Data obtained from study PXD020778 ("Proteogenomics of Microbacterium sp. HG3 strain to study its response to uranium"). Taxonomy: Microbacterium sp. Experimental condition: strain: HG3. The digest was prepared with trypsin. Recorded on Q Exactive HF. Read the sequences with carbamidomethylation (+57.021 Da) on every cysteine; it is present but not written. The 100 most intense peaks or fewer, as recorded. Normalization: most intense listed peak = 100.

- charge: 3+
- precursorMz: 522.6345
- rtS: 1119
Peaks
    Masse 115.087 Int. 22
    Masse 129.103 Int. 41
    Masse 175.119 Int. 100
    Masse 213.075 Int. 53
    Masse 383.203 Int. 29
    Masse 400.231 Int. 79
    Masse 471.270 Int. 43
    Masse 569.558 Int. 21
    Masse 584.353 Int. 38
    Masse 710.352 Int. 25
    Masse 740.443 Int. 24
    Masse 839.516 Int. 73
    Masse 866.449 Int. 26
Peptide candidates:
- ALRRDDVGVIAPGAR [0.65]
- ALRRDDVGVLAPGAR [0.20]
Measured neutral mass: 1564.882 Da
Peaks accounted for for the first candidate:
175.119,y1
400.231,y4
471.270,y5
584.353,y6
740.443,y8
839.516,y9
383.203,y4-NH3
866.449,b8-NH3